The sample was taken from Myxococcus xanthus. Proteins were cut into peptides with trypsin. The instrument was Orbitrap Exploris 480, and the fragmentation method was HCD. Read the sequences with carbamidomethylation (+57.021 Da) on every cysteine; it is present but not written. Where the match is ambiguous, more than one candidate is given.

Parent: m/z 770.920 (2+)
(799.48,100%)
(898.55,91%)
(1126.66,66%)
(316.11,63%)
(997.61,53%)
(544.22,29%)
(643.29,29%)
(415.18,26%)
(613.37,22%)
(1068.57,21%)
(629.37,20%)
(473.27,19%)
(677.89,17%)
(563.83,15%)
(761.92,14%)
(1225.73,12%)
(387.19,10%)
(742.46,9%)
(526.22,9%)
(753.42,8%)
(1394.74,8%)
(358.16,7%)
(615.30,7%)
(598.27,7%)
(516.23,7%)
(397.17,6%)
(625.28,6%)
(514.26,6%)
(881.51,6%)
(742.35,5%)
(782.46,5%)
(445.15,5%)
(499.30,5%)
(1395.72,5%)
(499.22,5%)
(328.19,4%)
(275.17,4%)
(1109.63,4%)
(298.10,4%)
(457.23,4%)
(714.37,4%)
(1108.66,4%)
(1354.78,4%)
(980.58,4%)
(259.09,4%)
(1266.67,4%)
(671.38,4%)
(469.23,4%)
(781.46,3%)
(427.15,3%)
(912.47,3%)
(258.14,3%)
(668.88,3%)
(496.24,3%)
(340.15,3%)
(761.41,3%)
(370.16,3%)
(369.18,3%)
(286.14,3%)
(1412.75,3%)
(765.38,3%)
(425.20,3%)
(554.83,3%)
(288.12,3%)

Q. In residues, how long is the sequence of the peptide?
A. Peptide length = 14 residues.

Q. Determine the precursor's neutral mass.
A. In daltons, 1539.825, from (m/z − 1.00728) × 2.

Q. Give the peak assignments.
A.
799.48 → y7+
898.55 → y8+
1126.66 → y10+
316.11 → b3+
997.61 → y9+
544.22 → b5+
643.29 → b6+
415.18 → b4+
613.37 → y11++
1068.57 → b10+
629.37 → y5+
473.27 → y4+
677.89 → y12++
563.83 → y10++
761.92 → p-H2O++
1225.73 → y11+
387.19 → a4+
742.46 → y6+
526.22 → b5-H2O+
1394.74 → b13+
358.16 → int(EEV)
615.30 → a6+
516.23 → a5+
397.17 → b4-H2O+
625.28 → b6-H2O+
881.51 → y8-NH3+
782.46 → y7-NH3+
328.19 → int(VEV)
275.17 → y2+
1109.63 → y10-NH3+
298.10 → b3-H2O+
457.23 → int(EVEV)
1108.66 → y10-H2O+
1354.78 → y12+
980.58 → y9-NH3+
259.09 → int(EE)
1266.67 → b12+
781.46 → y7-H2O+
912.47 → b9+
258.14 → y2-NH3+
668.88 → y12-H2O++
340.15 → int(EEV-H2O)
554.83 → y10-H2O++
288.12 → a3+

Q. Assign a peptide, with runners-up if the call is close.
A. GEEVEVVGLRPTQK
Probability: 99%
Other candidates: none close

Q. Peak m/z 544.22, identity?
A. The peak at m/z 544.22 is assigned to b5+, which represents the first 5 residues (GEEVE), charge 1+.

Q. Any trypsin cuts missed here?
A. Count: 0.

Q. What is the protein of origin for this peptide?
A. Elongation factor Tu 2 (tuf2, Q1D776), residues 242 to 255; it is shared, with other genes numbering 1.

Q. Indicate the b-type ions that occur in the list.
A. b3, b4, b5, b6, b9, b10, b12 and b13.